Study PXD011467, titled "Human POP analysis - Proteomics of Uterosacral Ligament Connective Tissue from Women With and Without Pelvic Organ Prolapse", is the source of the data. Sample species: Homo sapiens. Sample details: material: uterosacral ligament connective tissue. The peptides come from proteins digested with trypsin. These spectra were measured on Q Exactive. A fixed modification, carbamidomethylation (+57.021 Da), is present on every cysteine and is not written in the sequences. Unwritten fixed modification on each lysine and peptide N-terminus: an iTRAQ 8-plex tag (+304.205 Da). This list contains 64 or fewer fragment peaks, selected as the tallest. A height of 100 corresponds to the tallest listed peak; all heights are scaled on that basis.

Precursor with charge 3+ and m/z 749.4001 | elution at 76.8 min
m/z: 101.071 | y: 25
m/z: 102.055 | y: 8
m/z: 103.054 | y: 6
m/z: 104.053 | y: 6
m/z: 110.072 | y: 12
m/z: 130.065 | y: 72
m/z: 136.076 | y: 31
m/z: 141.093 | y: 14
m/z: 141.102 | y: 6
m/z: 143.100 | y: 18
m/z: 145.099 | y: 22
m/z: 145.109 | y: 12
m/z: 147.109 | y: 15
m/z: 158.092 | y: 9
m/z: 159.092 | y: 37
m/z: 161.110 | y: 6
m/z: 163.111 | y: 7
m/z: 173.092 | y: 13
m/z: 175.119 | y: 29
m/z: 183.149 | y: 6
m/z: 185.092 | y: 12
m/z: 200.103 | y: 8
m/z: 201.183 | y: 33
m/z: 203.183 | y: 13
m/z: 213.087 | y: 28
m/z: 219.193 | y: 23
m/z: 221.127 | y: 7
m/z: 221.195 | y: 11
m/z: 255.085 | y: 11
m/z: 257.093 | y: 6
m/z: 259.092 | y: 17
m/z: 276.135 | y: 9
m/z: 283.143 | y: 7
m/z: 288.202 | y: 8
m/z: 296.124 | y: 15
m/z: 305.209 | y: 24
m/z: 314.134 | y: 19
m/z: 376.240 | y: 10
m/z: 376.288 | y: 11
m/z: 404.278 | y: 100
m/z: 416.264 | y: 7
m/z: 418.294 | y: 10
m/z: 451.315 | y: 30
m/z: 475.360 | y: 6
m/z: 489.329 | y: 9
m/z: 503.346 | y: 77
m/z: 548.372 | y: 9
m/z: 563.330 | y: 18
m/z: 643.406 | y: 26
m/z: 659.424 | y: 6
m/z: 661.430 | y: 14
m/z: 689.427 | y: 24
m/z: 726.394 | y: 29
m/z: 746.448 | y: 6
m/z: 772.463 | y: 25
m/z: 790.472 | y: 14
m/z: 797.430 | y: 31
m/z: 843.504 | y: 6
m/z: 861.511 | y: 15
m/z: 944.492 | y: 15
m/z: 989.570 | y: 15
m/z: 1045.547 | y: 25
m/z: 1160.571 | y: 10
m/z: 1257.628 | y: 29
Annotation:
m/z 175.119: y1 +R
m/z 288.202: y2 +L
m/z 416.264: y3 +Q
m/z 563.330: y4 +F
m/z 726.394: y5 +Y
m/z 797.430: y6 +A
m/z 944.492: y7 +F
m/z 1045.547: y8 +T
m/z 1160.571: y9 +D
m/z 1257.628: y10 +P
m/z 404.278: b1 +V
m/z 503.346: b2 +V
m/z 689.427: b3 +W
m/z 790.472: b4 +T
m/z 861.511: b5 +A
m/z 989.570: b6 +Q
m/z 158.092: y1-NH3
m/z 772.463: b4-H2O
m/z 843.504: b5-H2O
m/z 376.288: a1
m/z 475.360: a2
m/z 661.430: a3
m/z 173.092: int(TA)
m/z 185.092: int(PD-CO)
m/z 200.103: int(AQ)
m/z 213.087: int(PD)
m/z 276.135: int(FQ)
m/z 296.124: int(PDT-H2O)
m/z 314.134: int(PDT)
m/z 101.071: Q immonium
m/z 136.076: Y immonium
m/z 159.092: W immonium
Proposed peptide: VVWTAQPDTFAYFQLR (confident)
Molecular formula: C100[13C]7H156N25[15N]O27 | Calculated monoisotopic mass: 2245.1838 Da | Backbone bonds with an ion: 15 of 15 | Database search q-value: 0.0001 | Protein match: Tenascin-X (TNXB, P22105) | Protein's organism: Homo sapiens | Observed mass: 2245.178 Da